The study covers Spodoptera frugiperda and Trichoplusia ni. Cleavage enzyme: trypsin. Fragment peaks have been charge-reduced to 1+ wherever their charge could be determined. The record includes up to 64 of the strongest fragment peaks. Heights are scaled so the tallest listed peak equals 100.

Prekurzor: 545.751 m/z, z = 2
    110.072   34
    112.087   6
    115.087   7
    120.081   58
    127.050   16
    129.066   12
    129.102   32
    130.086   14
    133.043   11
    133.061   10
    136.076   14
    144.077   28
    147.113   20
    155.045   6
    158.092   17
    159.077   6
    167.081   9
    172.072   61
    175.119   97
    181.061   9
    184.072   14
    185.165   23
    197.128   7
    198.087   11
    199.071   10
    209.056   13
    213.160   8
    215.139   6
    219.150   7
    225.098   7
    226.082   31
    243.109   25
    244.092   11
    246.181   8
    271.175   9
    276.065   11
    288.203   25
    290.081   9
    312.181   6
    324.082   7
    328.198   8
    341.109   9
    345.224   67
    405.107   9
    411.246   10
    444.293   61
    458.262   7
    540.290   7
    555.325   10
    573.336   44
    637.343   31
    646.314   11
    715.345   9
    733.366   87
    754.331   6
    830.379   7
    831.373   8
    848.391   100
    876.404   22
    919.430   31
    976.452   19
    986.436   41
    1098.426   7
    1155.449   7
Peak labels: y1 = 175.119 | y2 = 288.203 | y3 = 345.224 | y4 = 444.293 | y5 = 573.336 | y6 = 733.366 | y7 = 848.391 | y8 = 919.430 | y9 = 976.452 | b2 = 172.072 | b3 = 243.109 | y1-NH3 = 158.092 | y2-NH3 = 271.175 | y3-NH3 = 328.198 | y5-H2O = 555.325 | y7-H2O = 830.379 | y7-NH3 = 831.373 | b2-NH3 = 155.045 | b3-H2O = 225.098 | b3-NH3 = 226.082 | b4-NH3 = 341.109 | a2 = 144.077 | int. GA = 129.066 | int. GAD = 244.092 | int. DC(+57.02) = 276.065 | int. C(+57.02)E = 290.081 | int. DC(+57.02)E = 405.107 | immonium R-NH3 = 112.087 | immonium C(cam) = 133.043
Rank 1: NGADC(+57.02)EVGLR 99%
Elemental formula: C42H71N15O17S | Matched intensity: 62% | Cleavages seen: 9 of 9 | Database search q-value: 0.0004 | Measured neutral mass: 1089.487 Da